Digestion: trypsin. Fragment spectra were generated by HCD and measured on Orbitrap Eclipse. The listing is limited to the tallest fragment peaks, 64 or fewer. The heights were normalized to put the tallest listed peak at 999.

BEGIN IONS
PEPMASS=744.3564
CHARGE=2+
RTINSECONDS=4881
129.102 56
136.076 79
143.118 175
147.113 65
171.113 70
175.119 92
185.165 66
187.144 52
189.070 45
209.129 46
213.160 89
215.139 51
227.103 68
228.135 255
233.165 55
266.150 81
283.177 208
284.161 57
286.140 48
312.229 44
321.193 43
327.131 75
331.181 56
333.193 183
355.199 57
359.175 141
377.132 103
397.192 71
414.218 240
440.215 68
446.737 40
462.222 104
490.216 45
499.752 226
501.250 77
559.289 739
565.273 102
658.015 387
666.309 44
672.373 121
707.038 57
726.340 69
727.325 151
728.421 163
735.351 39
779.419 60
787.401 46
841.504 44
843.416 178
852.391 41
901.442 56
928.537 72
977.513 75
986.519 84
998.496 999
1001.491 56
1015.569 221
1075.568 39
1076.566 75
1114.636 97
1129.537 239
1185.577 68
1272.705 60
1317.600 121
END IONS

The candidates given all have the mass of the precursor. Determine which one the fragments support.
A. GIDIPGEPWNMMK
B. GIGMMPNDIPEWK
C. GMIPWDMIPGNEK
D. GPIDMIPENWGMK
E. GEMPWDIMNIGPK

GIGMMPNDIPEWK (B). Matched fragment ions of the b and y series: 4 for A, 15 for B, 2 for C, 1 for D and 1 for E.

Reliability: 0.99
Ion assignments:
129.102 y1-H2O
143.118 a2
147.113 y1
171.113 b2
189.070 internal GM
227.103 internal PE
228.135 b3
327.131 internal PND
331.181 a4
333.193 y2
359.175 b4
440.215 internal PNDI
462.222 a5
490.216 b5
499.752 y8^2
559.289 y4
565.273 y9^2
666.309 internal PNDIPE
672.373 y5
735.351 parent-H2O^2
787.401 y6
901.442 y7
998.496 y8
1129.537 y9
1317.600 y11